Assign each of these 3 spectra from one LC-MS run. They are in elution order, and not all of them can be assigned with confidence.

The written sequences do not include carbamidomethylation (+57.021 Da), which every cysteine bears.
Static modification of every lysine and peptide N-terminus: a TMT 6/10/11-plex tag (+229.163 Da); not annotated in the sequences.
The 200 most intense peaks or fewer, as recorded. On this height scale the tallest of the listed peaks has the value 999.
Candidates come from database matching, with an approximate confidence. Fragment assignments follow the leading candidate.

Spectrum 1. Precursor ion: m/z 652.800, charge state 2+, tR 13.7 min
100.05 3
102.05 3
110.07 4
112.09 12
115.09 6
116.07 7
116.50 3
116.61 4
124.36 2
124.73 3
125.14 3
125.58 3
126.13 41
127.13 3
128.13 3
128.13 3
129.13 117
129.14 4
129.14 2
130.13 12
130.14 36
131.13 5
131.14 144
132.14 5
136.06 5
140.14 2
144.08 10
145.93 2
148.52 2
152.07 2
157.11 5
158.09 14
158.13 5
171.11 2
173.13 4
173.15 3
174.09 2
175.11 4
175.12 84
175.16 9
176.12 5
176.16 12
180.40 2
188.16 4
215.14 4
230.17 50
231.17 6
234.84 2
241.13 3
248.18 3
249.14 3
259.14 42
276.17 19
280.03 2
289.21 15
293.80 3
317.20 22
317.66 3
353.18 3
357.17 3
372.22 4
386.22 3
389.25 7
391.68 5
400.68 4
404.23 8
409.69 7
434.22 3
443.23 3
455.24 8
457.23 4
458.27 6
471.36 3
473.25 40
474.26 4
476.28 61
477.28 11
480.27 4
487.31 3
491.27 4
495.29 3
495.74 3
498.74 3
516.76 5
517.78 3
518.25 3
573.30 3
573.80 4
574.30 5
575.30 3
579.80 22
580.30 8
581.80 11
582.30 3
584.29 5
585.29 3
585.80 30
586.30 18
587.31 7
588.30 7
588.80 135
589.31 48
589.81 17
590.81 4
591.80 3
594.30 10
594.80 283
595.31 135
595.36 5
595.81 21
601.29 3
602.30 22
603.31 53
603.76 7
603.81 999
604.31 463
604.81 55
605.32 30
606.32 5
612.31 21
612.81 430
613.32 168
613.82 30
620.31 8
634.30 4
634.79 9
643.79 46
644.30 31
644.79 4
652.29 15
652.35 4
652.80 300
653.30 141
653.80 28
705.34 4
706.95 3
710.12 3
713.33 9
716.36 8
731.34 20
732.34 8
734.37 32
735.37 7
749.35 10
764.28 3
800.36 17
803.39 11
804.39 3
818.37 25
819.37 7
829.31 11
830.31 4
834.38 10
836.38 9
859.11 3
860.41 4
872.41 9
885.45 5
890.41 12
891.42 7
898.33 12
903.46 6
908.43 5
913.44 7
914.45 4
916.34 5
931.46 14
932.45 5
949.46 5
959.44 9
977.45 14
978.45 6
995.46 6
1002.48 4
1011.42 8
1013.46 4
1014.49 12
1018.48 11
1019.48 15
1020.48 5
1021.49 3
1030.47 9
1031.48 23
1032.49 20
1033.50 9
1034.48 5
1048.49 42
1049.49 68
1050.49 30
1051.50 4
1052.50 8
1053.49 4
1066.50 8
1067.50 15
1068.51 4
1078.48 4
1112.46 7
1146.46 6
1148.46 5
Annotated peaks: 175.12 is y1 +R, 276.17 is y2 +T, 389.25 is y3 +I, 476.28 is y4 +S, 605.32 is y5 +E, 734.37 is y6 +E, 317.20 is b1 +S, 404.23 is b2 +S, 829.31 is b5 +S[+79.9663]EE, 916.34 is b6 +S, 157.11 is y1-H2O, 158.09 is y1-NH3, 259.14 is y2-NH3, 372.22 is y3-NH3, 458.27 is y4-H2O, 587.31 is y5-H2O, 588.30 is y5-NH3, 716.36 is y6-H2O, 803.39 is y7-H3PO4, 890.41 is y8-H3PO4, 386.22 is b2-H2O, 473.25 is b3-H3PO4, 602.30 is b4-H3PO4, 731.34 is b5-H3PO4, 818.37 is b6-H3PO4, 898.33 is b6-H2O, 931.46 is b7-H3PO4, 1011.42 is b7-H2O, 1112.46 is b8-H2O, 289.21 is a1, 603.81 is prec-H3PO4^2+, 643.79 is prec-H2O^2+, 652.80 is prec^2+, 215.14 is int. IT, 102.05 is imm. E, 112.09 is imm. R-NH3, 230.17 is whole tag, 126.13 is tag reporter, 127.13 is tag reporter, 128.13 is tag reporter, 128.13 is tag reporter, 129.13 is tag reporter, 129.14 is tag reporter, 129.14 is tag reporter, 130.13 is tag reporter, 130.14 is tag reporter, 131.13 is tag reporter, 131.14 is tag reporter, 132.14 is tag reporter isotope, 176.12 is y1 isotope, 231.17 is whole tag isotope, 474.26 is b3-H3PO4 isotope, 477.28 is y4 isotope, 604.31 is prec-H3PO4^2+ isotope, 604.81 is prec-H3PO4^2+ 2nd isotope, 606.32 is y5 isotope, 644.30 is prec-H2O^2+ isotope, 644.79 is prec-H2O^2+ 2nd isotope, 653.30 is prec^2+ isotope, 653.80 is prec^2+ 2nd isotope, 732.34 is b5-H3PO4 isotope, 735.37 is y6 isotope, 804.39 is y7-H3PO4 isotope, 819.37 is b6-H3PO4 isotope, 830.31 is b5 isotope, 891.42 is y8-H3PO4 isotope, 932.45 is b7-H3PO4 isotope
Top hit: SSS[+79.9663]EESITR (75%) / SS[+79.9663]SEESITR (25%)
Positional isomers that this scan does not fully resolve.

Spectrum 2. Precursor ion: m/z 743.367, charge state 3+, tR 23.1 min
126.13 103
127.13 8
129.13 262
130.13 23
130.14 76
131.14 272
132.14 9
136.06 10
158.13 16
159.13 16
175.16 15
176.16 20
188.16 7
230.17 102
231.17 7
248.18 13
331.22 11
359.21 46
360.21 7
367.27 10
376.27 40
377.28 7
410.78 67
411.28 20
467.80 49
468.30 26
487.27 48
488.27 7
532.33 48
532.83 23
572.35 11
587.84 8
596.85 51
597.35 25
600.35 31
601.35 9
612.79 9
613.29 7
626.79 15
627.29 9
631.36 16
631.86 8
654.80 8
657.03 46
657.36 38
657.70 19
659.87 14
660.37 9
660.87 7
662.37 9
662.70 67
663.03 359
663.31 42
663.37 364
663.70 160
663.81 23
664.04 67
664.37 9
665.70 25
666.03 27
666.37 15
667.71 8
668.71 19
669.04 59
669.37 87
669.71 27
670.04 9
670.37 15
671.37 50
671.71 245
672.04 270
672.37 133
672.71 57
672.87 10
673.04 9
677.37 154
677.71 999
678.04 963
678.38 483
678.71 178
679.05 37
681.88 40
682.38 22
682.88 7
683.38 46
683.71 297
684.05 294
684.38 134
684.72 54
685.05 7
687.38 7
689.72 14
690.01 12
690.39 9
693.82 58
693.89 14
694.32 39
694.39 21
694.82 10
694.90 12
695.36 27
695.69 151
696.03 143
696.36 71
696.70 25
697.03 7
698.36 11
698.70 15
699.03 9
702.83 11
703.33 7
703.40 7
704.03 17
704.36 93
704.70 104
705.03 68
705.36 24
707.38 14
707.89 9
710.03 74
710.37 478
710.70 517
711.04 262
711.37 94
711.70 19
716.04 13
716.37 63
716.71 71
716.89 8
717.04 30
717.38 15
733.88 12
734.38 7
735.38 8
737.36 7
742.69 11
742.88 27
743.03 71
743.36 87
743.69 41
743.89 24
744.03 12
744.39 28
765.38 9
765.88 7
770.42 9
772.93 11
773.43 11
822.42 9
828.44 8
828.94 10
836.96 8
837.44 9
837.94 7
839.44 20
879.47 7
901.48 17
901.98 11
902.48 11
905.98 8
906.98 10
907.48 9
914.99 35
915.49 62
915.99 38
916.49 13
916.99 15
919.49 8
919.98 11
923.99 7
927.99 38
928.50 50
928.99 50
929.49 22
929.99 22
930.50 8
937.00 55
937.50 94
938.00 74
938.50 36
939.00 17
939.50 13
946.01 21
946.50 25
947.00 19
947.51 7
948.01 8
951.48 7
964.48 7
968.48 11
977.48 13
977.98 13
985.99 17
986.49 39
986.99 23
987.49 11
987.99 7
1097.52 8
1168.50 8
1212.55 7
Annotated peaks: 376.27 is y1 +K, 367.27 is y2^2+ +K, 410.78 is y3^2+ +S, 467.80 is y4^2+ +N, 532.33 is y5^2+ +E, 596.85 is y6^2+ +E, 359.21 is b1 +E, 487.27 is b2 +Q, 600.35 is b3 +L, 587.84 is y6-H2O^2+, 631.36 is y7-H3PO4^2+, 681.88 is y8-H3PO4^2+, 765.38 is y9-H3PO4^2+, 669.37 is b4-H3PO4, 770.42 is b5-H3PO4, 331.22 is a1, 572.35 is a3, 710.37 is prec-H3PO4^3+, 737.36 is prec-NH3^3+, 743.03 is prec^3+, 230.17 is whole tag, 126.13 is tag reporter, 127.13 is tag reporter, 129.13 is tag reporter, 130.13 is tag reporter, 130.14 is tag reporter, 131.14 is tag reporter, 132.14 is tag reporter isotope, 231.17 is whole tag isotope, 360.21 is b1 isotope, 377.28 is y1 isotope, 411.28 is y3^2+ isotope, 468.30 is y4^2+ isotope, 488.27 is b2 isotope, 532.83 is y5^2+ isotope, 597.35 is y6^2+ isotope, 601.35 is b3 isotope, 631.86 is y7-H3PO4^2+ isotope, 670.37 is b4-H3PO4 isotope, 682.38 is y8-H3PO4^2+ isotope, 682.88 is y8-H3PO4^2+ 2nd isotope, 710.70 is prec-H3PO4^3+ isotope, 711.04 is prec-H3PO4^3+ 2nd isotope, 711.37 is prec-H3PO4^3+ 3rd isotope, 743.36 is prec^3+ isotope, 743.69 is prec^3+ 2nd isotope, 744.03 is prec^3+ 3rd isotope, 765.88 is y9-H3PO4^2+ isotope
Top hit: EQLS[+79.9663]TS[+79.9663]EENSKK at M+1 (90%)
Mods: phosphorylation on S4 and phosphorylation on S6
Chemical formula: C79[13C]12H156N19[15N]3O37P2
Calculated monoisotopic mass: 2226.0791 Da

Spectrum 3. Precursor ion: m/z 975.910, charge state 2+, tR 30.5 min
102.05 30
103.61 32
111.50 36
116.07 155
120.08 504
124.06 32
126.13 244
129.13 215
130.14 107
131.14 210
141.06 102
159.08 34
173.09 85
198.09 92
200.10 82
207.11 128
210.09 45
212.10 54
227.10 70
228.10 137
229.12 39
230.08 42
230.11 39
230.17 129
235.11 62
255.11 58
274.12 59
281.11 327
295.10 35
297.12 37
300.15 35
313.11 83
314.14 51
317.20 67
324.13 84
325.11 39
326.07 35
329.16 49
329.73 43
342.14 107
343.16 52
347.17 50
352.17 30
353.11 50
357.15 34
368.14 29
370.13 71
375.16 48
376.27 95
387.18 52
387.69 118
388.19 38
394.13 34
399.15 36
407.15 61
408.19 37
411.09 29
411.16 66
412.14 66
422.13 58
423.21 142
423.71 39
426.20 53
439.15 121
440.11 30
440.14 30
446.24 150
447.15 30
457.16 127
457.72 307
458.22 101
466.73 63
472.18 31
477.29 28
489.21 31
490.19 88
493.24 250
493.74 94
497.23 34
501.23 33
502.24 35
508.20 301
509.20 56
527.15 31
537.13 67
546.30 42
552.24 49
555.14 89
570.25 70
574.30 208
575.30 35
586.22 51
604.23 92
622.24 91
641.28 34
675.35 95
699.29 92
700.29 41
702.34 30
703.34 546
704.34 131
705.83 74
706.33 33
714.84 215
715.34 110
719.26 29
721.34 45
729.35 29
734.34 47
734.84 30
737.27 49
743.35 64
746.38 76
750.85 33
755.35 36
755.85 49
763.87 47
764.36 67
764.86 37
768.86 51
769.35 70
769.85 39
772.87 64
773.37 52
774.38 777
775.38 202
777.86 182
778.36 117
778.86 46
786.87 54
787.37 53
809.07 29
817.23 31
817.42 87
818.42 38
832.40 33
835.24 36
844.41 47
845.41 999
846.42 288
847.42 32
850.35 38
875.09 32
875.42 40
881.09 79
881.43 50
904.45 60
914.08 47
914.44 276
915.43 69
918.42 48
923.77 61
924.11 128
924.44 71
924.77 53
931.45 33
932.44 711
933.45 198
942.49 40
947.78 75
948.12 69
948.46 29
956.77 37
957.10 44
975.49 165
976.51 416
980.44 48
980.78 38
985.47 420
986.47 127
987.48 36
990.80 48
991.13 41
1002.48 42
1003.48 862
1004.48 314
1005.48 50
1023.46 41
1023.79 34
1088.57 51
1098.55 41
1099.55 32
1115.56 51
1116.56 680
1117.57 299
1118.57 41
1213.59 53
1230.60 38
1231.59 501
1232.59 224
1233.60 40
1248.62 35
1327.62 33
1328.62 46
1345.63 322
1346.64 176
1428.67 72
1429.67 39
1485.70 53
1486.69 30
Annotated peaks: 281.11 is y2 +FD, 368.14 is y3 +S, 835.24 is y7, 317.20 is b1 +S, 446.24 is b2 +E, 574.30 is b3 +Q, 703.34 is b4 +E, 774.38 is b5 +A, 845.41 is b6 +A, 932.44 is b7 +S, 1003.48 is b8 +A, 1116.56 is b9 +L, 1231.59 is b10 +D, 1345.63 is b11 +N, 407.15 is y4-H2O, 508.20 is y5-H3PO4, 622.24 is y6-H3PO4, 737.27 is y7-H3PO4, 817.23 is y7-H2O, 850.35 is y8-H3PO4, 914.44 is b7-H2O, 985.47 is b8-H2O, 1098.55 is b9-H2O, 1213.59 is b10-H2O, 1327.62 is b11-H2O, 1428.67 is b12-H3PO4, 1485.70 is b13-H3PO4, 546.30 is a3, 675.35 is a4, 746.38 is a5, 817.42 is a6, 904.45 is a7, 975.49 is a8, 1088.57 is a9, 141.06 is int. AS-H2O, 159.08 is int. AS, 207.11 is int. SF-CO, 212.10 is int. AAS-H2O, 229.12 is int. LD, 230.08 is int. DN, 230.11 is int. AAS, 235.11 is int. SF, 300.15 is int. ALD, 326.07 is int. T[+79.9663]GS, 343.16 is int. LDN, 387.18 is int. SALD, 411.09 is int. DNT[+79.9663], 440.11 is int. NT[+79.9663]GS, 102.05 is imm. E, 120.08 is imm. F, 230.17 is whole tag, 126.13 is tag reporter, 129.13 is tag reporter, 130.14 is tag reporter, 131.14 is tag reporter, 509.20 is y5-H3PO4 isotope, 575.30 is b3 isotope, 704.34 is b4 isotope, 775.38 is b5 isotope, 818.42 is a6 isotope, 846.42 is b6 isotope, 847.42 is b6 2nd isotope, 915.43 is b7-H2O isotope, 933.45 is b7 isotope, 986.47 is b8-H2O isotope, 987.48 is b8-H2O 2nd isotope, 1004.48 is b8 isotope, 1005.48 is b8 2nd isotope, 1099.55 is b9-H2O isotope, 1117.57 is b9 isotope, 1118.57 is b9 2nd isotope, 1232.59 is b10 isotope, 1233.60 is b10 2nd isotope, 1328.62 is b11-H2O isotope, 1346.64 is b11 isotope, 1429.67 is b12-H3PO4 isotope
Top hit: SEQEAASALDNT[+79.9663]GSFD (95%)
Mods: phosphorylation on T12
Chemical formula: C74[13C]4H121N19[15N]O36P
Calculated monoisotopic mass: 1949.8095 Da

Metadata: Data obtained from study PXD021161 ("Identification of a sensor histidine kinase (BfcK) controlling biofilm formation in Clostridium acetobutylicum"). Taxonomy: Clostridium acetobutylicum. Phosphoproteomic comparison of Clostridium acetobutylicum strains, including a histidine kinase (bfcK) disruptant that loses biofilm formation, grown in P2 medium. Cells were sampled at 12 h (exponential) and 36 h (solventogenesis) and analysed by TMT-labelled proteomics and phosphoproteomics. Cells ground in liquid nitrogen, lysed in urea, trypsin digested, TMT labelled, high-pH reverse-phase fractionation, IMAC phosphopeptide enrichment, LC-MS/MS on Q Exactive. Conditions of this sample: medium: P2 fermentation medium. Enzyme used for proteolysis: trypsin. Note that the data were acquired on Q Exactive with HCD fragmentation.